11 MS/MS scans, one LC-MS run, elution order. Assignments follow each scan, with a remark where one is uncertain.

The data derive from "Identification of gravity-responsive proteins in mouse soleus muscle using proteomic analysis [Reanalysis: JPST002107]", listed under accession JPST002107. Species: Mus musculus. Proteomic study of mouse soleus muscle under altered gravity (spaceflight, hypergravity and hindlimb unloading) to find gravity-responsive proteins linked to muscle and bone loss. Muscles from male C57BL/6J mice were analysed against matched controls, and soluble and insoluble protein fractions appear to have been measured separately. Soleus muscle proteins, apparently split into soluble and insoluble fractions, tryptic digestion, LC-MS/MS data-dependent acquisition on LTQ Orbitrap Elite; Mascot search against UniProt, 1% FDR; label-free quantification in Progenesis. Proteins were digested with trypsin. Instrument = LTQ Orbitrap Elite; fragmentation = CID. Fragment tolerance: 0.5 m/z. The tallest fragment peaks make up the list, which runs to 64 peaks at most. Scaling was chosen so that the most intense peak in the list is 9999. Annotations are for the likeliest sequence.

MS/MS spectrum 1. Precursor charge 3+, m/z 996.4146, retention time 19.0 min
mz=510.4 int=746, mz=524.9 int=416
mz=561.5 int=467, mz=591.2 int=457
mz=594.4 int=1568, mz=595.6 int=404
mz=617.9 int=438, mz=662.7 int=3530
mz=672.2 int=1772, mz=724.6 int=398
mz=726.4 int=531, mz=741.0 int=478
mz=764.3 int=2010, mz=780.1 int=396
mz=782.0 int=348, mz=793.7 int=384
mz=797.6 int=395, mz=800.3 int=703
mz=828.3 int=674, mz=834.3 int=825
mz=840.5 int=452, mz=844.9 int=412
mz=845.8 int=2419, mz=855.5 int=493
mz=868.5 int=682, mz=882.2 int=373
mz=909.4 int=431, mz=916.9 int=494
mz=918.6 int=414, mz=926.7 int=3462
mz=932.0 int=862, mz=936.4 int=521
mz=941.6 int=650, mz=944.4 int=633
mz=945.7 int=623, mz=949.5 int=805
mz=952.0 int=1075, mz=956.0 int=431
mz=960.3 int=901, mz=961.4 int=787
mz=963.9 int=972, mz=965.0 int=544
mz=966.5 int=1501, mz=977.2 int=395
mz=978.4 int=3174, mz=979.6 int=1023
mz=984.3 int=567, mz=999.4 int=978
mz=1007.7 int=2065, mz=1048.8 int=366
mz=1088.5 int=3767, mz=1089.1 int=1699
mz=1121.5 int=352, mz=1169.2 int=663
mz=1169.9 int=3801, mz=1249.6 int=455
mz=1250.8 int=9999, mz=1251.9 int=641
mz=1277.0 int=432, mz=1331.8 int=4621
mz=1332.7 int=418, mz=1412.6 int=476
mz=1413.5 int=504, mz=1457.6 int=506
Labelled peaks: y7+ (800.3); y15++ (926.7); y24++ (1412.6); b19++ (1121.5); b21++ (1250.8); y6-NH3+ (726.4)
Shortlist:
* C[+57.0215]TDPKFQGPTC[+57.0215]ETC[+57.0215]QTC[+57.0215]LGVC[+57.0215]AEHK at M+3	0.20
* C[+57.0215]TDPKFQ[+0.9840]GPTC[+57.0215]ETC[+57.0215]QTC[+57.0215]LGVC[+57.0215]AEHK at M+2	0.10
* none of these	0.70
The 1 Da shift has two readings: isotope or deamidation.

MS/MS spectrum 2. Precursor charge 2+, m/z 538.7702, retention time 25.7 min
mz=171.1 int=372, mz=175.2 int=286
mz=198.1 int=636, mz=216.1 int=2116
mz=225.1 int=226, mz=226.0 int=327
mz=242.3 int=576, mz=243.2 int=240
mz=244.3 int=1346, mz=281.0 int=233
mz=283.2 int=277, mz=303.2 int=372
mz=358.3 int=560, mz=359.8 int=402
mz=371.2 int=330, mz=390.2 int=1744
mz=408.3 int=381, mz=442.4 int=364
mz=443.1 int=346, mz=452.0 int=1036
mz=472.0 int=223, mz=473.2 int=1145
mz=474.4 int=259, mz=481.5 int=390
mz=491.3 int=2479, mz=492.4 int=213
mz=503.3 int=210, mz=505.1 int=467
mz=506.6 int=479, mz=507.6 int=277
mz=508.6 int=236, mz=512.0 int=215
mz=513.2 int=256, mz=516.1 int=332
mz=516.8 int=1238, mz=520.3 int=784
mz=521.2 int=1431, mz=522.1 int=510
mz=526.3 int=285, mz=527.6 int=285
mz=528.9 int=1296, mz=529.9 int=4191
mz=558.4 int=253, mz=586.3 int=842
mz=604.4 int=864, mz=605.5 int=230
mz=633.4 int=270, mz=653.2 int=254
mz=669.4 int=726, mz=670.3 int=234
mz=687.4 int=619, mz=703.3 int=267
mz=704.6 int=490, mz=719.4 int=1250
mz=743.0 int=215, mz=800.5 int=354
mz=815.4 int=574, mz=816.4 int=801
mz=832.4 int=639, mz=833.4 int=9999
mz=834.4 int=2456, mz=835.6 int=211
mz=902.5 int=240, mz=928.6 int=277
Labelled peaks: y1+ (175.2); y2+ (303.2); y3+ (390.2); y4+ (491.3); y5+ (604.4); y6+ (719.4); y7+ (833.4); b2+ (244.3); b3+ (358.3); b4+ (473.2); b5+ (586.3); b6+ (687.4); b8+ (902.5); y7-H2O+ (815.4); y7-NH3+ (816.4); b6-H2O+ (669.4); a2+ (216.1); precursor-H2O++ (529.9); b4+ M+1 (474.4); y4+ M+1 (492.4); y5+ M+1 (605.5); y7+ M+1 (834.4)
Shortlist:
* [+57.0215]-SVNDLTSQR	0.65
* none of these	0.35

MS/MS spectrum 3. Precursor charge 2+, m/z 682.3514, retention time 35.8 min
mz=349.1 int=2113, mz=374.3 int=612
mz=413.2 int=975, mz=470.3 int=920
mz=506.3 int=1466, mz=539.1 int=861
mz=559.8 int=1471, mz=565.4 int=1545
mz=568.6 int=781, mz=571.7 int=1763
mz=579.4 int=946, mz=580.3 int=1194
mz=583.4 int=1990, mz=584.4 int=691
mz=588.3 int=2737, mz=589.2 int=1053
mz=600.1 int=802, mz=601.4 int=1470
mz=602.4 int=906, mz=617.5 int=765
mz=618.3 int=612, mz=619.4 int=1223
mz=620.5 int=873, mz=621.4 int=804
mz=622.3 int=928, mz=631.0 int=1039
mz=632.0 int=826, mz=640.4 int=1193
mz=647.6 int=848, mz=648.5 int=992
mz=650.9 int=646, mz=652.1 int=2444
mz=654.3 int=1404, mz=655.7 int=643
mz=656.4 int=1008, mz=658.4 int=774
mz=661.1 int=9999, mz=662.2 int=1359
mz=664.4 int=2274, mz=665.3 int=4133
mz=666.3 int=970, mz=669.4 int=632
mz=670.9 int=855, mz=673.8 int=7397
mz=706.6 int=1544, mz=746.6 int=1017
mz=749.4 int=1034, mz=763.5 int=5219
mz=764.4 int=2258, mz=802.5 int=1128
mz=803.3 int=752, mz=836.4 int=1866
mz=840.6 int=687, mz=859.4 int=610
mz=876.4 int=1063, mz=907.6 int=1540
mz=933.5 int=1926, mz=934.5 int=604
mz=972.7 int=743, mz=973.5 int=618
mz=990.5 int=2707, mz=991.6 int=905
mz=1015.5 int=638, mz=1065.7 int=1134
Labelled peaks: y3+ (349.1); y4+ (506.3); y5+ (619.4); y7+ (763.5); y8+ (876.4); y9+ (933.5); y10+ (990.5); y12++ (559.8); y13++ (588.3); b5+ (374.3); b9+ (658.4); b12+ (1015.5); y8-NH3+ (859.4); y10-H2O+ (972.7); b6-H2O+ (413.2); b7-H2O+ (470.3); b8-H2O+ (583.4); b11-H2O+ (840.6); b8+ or y5-H2O+ (601.4); precursor-H2O++ (673.8); b8-H2O+ M+1 (584.4); y7+ M+1 (764.4); y9+ M+1 (934.5); y10+ M+1 (991.6)
Shortlist:
* TSGGAGGLGSLR[+0.9840]SSR	0.90

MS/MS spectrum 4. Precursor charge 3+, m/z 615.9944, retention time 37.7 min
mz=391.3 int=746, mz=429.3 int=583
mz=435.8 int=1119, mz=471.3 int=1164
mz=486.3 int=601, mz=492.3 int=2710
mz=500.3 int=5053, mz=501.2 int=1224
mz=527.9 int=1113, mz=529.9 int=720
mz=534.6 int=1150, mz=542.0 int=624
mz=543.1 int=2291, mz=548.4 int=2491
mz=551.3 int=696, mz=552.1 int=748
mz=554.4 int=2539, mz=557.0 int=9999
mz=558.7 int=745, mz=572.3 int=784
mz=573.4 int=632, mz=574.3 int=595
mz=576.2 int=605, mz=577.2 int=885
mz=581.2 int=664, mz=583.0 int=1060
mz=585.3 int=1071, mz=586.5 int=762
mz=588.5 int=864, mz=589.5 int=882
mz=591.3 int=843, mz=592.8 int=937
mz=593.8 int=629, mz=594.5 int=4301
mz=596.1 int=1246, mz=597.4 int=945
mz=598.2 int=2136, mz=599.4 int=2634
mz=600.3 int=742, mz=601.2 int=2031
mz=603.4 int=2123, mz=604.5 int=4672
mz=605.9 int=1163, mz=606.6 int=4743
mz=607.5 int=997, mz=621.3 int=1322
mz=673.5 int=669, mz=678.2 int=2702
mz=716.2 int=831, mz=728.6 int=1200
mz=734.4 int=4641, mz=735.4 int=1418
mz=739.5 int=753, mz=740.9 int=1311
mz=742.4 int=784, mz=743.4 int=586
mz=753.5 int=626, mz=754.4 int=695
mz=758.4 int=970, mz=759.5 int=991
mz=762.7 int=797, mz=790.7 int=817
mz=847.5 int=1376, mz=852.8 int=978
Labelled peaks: y3+ (391.3); y4+ (492.3); y5+ (621.3); y6+ (734.4); y7+ (847.5); b3+ (429.3); b6+ (742.4); b7++ (435.8); b8++ (500.3); b9++ (557.0); b11++ (678.2); b12++ (728.6); b10-H2O++ (604.5); y6+ M+1 (735.4)
Shortlist:
* [+57.0215]-SRKLAEQELIETSER	0.40
* SRK[+57.0215]LAEQELIETSER	0.25
* none of these	0.35
The doubt is over which residue is modified.

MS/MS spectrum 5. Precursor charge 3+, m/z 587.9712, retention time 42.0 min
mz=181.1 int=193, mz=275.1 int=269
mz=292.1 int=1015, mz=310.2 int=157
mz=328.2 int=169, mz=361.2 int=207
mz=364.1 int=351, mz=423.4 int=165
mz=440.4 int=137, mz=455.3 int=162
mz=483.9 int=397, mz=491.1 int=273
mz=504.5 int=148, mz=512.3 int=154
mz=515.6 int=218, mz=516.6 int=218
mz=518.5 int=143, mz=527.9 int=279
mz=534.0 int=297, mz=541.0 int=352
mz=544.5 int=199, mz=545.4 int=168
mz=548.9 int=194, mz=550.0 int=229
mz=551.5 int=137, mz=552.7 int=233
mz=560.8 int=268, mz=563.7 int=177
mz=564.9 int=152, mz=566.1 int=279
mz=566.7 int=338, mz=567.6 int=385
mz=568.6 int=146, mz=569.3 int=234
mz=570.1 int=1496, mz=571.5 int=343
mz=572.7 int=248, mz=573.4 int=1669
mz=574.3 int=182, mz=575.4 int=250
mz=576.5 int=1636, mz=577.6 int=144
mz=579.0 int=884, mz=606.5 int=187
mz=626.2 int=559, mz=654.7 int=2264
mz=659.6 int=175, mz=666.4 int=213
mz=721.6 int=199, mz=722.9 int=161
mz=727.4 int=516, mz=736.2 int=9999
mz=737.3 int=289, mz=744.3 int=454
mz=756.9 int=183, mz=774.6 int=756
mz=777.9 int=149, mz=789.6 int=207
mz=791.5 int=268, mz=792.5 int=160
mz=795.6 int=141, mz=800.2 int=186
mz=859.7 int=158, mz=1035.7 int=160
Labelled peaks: y6+ (666.4); y9++ (483.9); y10++ (541.0); y13++ (654.7); y14++ (736.2); b2+ (292.1); b2-NH3+ (275.1)
Shortlist:
* YQYGGLNSGRPVTPPR	0.90

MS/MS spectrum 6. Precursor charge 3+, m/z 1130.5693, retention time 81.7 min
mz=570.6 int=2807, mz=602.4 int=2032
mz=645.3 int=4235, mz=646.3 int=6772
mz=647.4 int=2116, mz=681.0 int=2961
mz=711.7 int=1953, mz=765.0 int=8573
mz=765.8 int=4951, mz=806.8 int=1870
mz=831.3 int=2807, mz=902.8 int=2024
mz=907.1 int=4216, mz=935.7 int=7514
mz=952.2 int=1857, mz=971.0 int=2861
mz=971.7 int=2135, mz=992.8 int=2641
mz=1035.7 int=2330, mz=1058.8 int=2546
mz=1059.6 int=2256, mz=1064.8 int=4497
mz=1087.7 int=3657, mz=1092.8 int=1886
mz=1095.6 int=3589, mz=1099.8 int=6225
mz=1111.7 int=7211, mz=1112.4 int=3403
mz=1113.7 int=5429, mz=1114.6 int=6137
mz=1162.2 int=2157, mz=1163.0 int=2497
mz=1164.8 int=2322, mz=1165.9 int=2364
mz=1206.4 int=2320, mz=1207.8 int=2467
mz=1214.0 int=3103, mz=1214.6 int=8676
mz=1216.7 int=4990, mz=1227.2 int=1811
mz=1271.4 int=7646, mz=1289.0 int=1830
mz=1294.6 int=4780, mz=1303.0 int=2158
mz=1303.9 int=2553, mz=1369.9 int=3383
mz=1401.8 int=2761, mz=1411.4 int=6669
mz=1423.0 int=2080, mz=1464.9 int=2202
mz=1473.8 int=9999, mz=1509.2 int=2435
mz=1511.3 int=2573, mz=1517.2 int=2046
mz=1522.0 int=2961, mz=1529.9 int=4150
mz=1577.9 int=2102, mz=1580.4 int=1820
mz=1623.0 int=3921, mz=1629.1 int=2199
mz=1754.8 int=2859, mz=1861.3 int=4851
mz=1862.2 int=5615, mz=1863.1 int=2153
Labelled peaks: y14+ (1529.9); y14++ (765.8); y17++ (907.1); y18++ (935.7); y21++ (1099.8); y23++ (1214.6); y24++ (1271.4); y27++ (1423.0); b15+ (1577.9); b25++ (1303.0); b8-H2O+ (831.3)
Shortlist:
* DVVMTDTSITEEQAGPGEPAAPFFISKPVVQ[+0.9840]K	0.40
* none of these	0.60

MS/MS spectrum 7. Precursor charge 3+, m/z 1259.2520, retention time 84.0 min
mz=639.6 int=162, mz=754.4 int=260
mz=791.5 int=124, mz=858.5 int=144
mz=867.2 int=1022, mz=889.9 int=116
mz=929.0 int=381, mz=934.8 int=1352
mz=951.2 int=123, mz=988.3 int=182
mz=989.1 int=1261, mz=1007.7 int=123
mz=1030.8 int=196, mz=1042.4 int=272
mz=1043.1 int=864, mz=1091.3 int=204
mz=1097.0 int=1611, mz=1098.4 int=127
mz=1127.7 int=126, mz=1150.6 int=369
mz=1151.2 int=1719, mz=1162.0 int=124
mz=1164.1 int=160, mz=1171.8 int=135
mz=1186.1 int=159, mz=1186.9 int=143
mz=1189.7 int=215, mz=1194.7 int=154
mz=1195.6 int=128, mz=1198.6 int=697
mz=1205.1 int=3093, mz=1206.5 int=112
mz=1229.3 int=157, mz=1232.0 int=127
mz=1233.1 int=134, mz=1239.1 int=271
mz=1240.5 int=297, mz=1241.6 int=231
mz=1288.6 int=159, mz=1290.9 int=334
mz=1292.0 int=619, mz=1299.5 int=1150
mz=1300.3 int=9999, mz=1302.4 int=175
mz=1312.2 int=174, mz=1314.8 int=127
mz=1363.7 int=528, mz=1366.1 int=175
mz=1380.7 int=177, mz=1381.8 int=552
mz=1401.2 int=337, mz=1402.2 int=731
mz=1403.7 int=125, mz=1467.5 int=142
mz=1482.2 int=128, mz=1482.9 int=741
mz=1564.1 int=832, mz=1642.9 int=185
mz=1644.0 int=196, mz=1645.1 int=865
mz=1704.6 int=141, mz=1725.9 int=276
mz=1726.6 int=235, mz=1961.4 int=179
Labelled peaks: y9+ (1043.1); y27++ (1290.9); y35++ (1645.1); b8+ (754.4); b9-H2O+ or y17++ (867.2)
Shortlist:
* GRDGVDGPMGPPGPP[+15.9949]GSPGPPGSPAPPGLTGNFAAQYSDK at M+3	0.05
* GRDGVDGPMGPPGPPGSPGPPGSPAPP[+15.9949]GLTGNFAAQYSDK at M+3	0.05
* GRDGVDGPMGPP[+15.9949]GPPGSPGPPGSPAPPGLTGNFAAQYSDK at M+3	0.05
* GRDGVDGPMGPPGPPGSPGPP[+15.9949]GSPAPPGLTGNFAAQYSDK at M+3	0.05
* none of these	0.80
The doubt is over which residue is modified.

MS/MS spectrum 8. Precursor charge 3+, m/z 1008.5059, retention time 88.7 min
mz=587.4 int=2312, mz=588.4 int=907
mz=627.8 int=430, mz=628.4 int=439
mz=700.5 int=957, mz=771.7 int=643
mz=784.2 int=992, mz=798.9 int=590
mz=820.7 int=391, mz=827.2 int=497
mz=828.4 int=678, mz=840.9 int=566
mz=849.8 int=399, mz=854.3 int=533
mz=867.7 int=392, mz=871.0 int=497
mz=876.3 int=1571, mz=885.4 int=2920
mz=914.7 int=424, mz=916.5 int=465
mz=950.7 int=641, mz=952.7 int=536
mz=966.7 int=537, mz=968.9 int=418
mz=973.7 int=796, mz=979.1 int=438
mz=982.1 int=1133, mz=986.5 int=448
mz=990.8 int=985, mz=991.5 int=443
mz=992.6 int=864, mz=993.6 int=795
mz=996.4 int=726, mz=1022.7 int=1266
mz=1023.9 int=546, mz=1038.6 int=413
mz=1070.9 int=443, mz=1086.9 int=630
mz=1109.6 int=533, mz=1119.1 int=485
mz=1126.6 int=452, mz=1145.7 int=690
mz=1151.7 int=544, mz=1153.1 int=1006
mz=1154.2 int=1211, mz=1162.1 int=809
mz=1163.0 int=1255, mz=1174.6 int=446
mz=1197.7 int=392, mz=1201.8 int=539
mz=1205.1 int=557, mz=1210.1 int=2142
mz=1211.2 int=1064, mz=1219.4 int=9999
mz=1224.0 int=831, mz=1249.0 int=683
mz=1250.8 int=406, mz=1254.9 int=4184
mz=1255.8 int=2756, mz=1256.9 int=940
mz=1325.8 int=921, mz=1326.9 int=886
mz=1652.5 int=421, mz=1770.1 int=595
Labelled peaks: y5+ (587.4); y6+ (700.5); y7+ (771.7); y12+ (1254.9); y13+ (1325.8); b10+ (1038.6); b11+ (1151.7); b12+ (1250.8); b15++ (784.2); b17++ (885.4); b23++ (1163.0); b24++ (1219.4); b24-H2O++ (1210.1); y5+ M+1 (588.4); y12+ M+1 (1255.8); y13+ M+1 (1326.9)
Shortlist:
* NADLHSGTELIVDN[+0.9840]SMAPASDLALPLETK	0.50
* NADLHSGTELIVDNSMAPASDLALPLETK at M+1	0.35
* none of these	0.15
The 1 Da shift has two readings: isotope or deamidation.

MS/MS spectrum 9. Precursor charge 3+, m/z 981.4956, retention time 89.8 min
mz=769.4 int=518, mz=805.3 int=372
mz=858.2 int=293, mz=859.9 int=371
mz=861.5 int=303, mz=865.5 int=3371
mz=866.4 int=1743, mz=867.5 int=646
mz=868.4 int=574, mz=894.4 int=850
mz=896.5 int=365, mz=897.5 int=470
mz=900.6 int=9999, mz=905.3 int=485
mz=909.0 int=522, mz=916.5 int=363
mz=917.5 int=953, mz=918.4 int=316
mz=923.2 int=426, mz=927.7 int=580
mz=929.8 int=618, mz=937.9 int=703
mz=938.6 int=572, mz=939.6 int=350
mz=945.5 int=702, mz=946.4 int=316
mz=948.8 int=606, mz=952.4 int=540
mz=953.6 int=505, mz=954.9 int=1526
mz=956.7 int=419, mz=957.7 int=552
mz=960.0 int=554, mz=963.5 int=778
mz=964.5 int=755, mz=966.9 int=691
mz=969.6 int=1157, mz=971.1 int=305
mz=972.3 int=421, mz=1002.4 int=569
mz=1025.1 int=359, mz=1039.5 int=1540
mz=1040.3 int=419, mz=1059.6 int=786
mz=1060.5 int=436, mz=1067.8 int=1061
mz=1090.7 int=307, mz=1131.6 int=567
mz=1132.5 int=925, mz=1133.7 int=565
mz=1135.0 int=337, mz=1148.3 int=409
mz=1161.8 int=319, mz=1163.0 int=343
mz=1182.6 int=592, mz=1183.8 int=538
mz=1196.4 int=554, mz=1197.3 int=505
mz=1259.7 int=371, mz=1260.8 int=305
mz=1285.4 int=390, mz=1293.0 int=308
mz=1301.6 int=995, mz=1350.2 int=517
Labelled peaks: y8+ (865.5); y10+ (1059.6); y12+ (1259.7); y20++ (1067.8); y21++ (1132.5); y24++ (1301.6); y25+++ (900.6); b20++ (1039.5); y8+ M+1 (866.4); y10+ M+1 (1060.5); y12+ M+1 (1260.8)
Shortlist:
* VGSPPLEKFN[+0.9840]IWGGSLSLGHPFGATGC[+57.0215]R	0.40
* none of these	0.60

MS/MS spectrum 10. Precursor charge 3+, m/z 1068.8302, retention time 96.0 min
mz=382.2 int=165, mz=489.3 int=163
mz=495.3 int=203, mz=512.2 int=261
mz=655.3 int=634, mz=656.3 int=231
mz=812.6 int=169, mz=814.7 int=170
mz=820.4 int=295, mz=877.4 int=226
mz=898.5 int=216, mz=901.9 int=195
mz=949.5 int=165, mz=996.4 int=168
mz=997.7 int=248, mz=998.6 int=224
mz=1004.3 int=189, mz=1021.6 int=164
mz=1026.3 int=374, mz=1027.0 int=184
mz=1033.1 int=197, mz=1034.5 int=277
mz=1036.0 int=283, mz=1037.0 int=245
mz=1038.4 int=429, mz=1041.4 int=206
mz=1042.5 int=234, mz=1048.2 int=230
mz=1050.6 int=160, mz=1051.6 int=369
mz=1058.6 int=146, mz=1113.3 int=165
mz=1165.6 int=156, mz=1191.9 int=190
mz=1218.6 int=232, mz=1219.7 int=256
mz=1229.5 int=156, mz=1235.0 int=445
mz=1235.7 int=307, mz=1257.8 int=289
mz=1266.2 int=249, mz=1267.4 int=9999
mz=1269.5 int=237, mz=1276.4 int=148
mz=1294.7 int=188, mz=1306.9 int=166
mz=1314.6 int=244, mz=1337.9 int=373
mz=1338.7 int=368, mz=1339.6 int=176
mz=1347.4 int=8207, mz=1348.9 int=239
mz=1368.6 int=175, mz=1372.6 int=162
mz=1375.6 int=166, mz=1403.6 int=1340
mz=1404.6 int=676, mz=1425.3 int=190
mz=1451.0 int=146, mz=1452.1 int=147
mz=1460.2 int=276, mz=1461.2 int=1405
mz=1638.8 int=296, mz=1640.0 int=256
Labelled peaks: y15+ (1638.8); y16++ (877.4); y19++ (1026.3); y27++ (1460.2); y28+++ (997.7); b6+ (512.2); y9-H2O+ (1042.5); y24-H2O++ (1257.8); b6-NH3+ (495.3); b7-NH3+ (655.3); b7-NH3+ M+1 (656.3); y15+ M+1 (1640.0)
Shortlist:
* AAAANLC[+57.0215]PGDVILAIDGFGTESM[+15.9949]THADAQDR at M+1	0.20
* AAAANLC[+57.0215]PGDVILAIDGFGTESM[+15.9949]THADAQ[+0.9840]DR	0.10
* none of these	0.70
The 1 Da shift has two readings: isotope or deamidation.

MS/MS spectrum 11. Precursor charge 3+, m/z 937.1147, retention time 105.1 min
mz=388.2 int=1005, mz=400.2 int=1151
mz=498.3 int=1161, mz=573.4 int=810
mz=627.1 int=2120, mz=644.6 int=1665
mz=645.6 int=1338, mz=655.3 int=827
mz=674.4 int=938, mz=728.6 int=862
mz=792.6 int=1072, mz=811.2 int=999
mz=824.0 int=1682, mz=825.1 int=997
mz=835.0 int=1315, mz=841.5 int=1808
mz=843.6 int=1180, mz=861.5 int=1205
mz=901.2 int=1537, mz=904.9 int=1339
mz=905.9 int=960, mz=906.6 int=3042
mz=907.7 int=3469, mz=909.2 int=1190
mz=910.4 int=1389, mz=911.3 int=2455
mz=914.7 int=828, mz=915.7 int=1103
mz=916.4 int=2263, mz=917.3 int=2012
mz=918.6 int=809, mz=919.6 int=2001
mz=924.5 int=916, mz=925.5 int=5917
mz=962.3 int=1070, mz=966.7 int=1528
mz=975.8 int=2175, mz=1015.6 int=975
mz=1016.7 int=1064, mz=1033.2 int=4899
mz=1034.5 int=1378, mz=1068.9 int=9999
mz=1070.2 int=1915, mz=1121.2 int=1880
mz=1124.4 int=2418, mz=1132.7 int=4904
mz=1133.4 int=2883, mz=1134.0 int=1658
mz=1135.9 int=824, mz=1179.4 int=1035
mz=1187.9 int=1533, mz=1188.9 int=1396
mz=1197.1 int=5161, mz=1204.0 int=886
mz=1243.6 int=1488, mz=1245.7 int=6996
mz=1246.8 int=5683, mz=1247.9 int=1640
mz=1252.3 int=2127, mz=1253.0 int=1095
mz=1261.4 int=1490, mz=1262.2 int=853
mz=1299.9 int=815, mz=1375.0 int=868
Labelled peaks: y5+ (644.6); y7+ (906.6); y13++ (811.2); y14++ (861.5); y15++ (911.3); y16++ (975.8); y17++ (1033.2); y18++ (1068.9); y19++ (1132.7); b17-H2O++ (1016.7); y12+++ or y4-H2O+ (498.3); b20-H2O++ or y20-H2O++ (1187.9)
Shortlist:
* QC[+57.0215]QQQADEVTEIMLNNFDKVLER at M+1	0.80
* none of these	0.20